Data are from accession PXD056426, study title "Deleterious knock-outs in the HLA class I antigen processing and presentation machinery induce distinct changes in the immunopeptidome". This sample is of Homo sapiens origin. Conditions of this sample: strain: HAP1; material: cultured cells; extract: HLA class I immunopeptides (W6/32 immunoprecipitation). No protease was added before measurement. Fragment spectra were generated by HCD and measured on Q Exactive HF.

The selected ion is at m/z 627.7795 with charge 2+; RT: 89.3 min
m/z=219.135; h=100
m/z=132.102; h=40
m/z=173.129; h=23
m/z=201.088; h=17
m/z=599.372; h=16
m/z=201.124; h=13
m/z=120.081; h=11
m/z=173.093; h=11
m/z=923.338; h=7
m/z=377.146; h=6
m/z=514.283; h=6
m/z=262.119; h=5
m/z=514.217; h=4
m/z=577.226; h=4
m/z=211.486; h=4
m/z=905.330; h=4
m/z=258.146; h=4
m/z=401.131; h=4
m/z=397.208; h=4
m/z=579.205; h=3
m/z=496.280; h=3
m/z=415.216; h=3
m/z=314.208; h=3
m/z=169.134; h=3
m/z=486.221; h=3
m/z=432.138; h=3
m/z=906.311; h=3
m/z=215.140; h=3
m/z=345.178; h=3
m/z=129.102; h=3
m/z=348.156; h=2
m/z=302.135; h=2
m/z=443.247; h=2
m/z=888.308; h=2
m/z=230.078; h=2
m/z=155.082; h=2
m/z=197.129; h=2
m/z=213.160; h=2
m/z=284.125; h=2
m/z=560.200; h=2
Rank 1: AEFNDSDSGISL
Certainty: 0.99
Calculated monoisotopic mass: 1253.5412 Da | Matched intensity: 71% | Stretches of unproven order: A1-E2, N4-D5, S6-G9
Marked peaks: immonium F = 120.081, y1 = 132.102, a2 = 173.093, b2 = 201.088, y2-H2O = 201.124, y2 = 219.135, int ND = 230.078, int SGI = 258.146, int FN = 262.119, y3-H2O = 314.208, int SGIS = 345.178, b3 = 348.156, int FND = 377.146, int NDSD = 432.138, b5-NH3 = 560.200, b5 = 577.226, b9-H2O = 905.330, b9-NH3 = 906.311, b9 = 923.338